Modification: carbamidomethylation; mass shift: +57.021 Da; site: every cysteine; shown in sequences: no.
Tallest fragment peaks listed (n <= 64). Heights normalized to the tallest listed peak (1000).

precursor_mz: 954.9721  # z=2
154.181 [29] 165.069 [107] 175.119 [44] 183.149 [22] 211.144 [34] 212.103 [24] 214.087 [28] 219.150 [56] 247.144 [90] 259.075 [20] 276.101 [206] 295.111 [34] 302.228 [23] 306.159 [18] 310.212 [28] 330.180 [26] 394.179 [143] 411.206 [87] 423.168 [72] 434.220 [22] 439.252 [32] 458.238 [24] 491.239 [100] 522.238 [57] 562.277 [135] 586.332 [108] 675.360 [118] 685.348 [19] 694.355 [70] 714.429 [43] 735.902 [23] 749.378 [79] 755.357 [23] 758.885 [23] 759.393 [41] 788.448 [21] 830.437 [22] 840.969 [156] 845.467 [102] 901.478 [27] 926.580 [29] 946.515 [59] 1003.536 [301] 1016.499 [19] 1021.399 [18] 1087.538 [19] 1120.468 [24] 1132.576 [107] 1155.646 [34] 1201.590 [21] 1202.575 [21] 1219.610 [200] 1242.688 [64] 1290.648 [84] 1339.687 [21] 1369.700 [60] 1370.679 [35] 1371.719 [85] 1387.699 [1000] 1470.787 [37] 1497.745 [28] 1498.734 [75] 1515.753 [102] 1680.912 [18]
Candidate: VFM[Oxidation]QPASEGTGIIAGGAMR, probability 0.99
Mods: oxidation on M3; Calculated monoisotopic mass: 1907.9234 Da; Precursor error: +3.3 ppm; Bond coverage: 16 of 18; Neutral mass: 1907.930 Da; Residues whose order the peaks leave open: V1-F2, G16-A17
What each peak is: 175.119 = y1, 306.159 = y2, 434.220 = y4, 491.239 = y5, 562.277 = y6, 675.360 = y7, 788.448 = y8, 845.467 = y9, 946.515 = y10, 1003.536 = y11, 1132.576 = y12, 1219.610 = y13, 1290.648 = y14, 1387.699 = y15, 694.355 = y15++, 1515.753 = y16, 247.144 = b2, 394.179 = b3, 522.238 = b4, 1201.590 = y13-H2O, 1202.575 = y13-NH3, 1369.700 = y15-H2O, 1370.679 = y15-NH3, 685.348 = y15-H2O++, 1497.745 = y16-H2O, 1498.734 = y16-NH3, 749.378 = y16-H2O++, 330.180 = b3-CH4SO, 458.238 = b4-CH4SO, 219.150 = a2, 276.101 = int M[Oxidation]Q, 295.111 = int FM[Oxidation], 423.168 = int FM[Oxidation]Q

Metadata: Digestion enzyme: trypsin. Spectra were acquired by HCD fragmentation; the instrument was Q Exactive HF.